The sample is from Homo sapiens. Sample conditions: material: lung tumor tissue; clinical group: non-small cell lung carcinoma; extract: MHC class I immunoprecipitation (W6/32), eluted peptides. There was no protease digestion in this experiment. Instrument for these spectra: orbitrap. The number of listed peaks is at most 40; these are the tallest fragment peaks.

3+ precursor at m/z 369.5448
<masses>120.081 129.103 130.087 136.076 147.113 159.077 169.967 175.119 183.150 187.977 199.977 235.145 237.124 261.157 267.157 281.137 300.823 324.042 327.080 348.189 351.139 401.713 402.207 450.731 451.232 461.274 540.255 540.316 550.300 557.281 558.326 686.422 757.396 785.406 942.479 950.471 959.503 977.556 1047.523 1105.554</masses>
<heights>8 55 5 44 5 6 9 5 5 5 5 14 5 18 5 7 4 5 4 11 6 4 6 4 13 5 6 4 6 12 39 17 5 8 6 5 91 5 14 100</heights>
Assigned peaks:
mz,ion
147.113,y1
261.157,y2
348.189,y3
461.274,y4
558.326,y5
686.422,y6
159.077,b2
129.103,y1-H2O
130.087,y1-NH3
540.316,y5-H2O
136.076,immonium Y
Candidate peptides:
- GTYVKPLSNK (confidence 99%)
Molecular formula: C50H83N13O15
Monoisotopic mass: 1105.6132 Da
Mass error: -0.5 ppm
Share of listed intensity explained: 36%
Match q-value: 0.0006
Measured neutral mass: 1105.613 Da
Residues the ladder does not order: G1-T2, Y3-V4